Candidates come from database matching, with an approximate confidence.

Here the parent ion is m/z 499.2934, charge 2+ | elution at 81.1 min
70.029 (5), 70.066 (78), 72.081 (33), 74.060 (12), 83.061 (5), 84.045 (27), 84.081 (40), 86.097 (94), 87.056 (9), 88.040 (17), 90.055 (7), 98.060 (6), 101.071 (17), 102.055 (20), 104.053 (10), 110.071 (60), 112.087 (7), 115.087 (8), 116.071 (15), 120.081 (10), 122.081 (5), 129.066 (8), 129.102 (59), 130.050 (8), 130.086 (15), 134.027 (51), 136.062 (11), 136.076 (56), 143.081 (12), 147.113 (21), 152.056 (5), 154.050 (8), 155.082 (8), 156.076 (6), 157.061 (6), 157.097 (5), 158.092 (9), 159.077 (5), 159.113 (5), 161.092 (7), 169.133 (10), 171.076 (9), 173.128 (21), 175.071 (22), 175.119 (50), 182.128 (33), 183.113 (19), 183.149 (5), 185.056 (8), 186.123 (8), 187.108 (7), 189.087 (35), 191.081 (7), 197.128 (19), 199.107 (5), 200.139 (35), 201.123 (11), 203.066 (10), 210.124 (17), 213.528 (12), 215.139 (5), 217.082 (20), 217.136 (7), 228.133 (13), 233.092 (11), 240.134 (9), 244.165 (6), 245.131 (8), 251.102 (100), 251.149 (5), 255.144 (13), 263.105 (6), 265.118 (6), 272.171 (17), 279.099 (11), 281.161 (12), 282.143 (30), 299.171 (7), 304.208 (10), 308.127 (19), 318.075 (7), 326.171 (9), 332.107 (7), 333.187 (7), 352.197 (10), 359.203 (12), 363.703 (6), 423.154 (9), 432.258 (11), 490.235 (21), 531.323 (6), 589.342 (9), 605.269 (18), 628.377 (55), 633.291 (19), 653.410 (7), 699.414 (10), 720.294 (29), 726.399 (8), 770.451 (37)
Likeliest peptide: QVAAPVVSAR [confident, 99%]
Chemical formula: C43H76N14O13; Monoisotopic mass: 996.5716 Da; Precursor mass error: +0.6 ppm; Matched intensity: 27%; Source protein: WD repeat-containing protein 7 (WDR7, U3CN20); Location: 949-958; Species: Callithrix jacchus; Order taken from the database: Q1-V2, S8-A9
Fragment assignments: 70.066 is imm(P), 72.081 is imm(V), 84.045 is imm(Q-NH3), 101.071 is a1, 112.087 is imm(R-NH3), 158.092 is y1-NH3, 175.119 is y1, 200.139 is a2, 210.124 is b2-H2O, 228.133 is b2, 240.134 is AAP internal, 281.161 is b3-H2O, 282.143 is b3-NH3, 299.171 is b3, 333.187 is y3, 352.197 is b4-H2O, 432.258 is y4, 531.323 is y5, 628.377 is y6, 699.414 is y7, 770.451 is y8

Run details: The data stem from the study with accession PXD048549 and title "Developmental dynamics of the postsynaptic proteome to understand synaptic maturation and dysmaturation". The study's record names Callithrix jacchus and Mus musculus. The study tracks how the protein composition of the postsynaptic density changes during brain development in mice (2 to 12 weeks) and common marmosets (0 to 24 months) using label-free proteomics of purified postsynaptic density fractions. This dataset holds a single marmoset brain run, so it supports no within-dataset comparison. Recorded for this sample: health: normal; time: adult; extract: postsynaptic density fraction. Digestion: trypsin. Note that the data were acquired on Q Exactive HF-X with HCD fragmentation.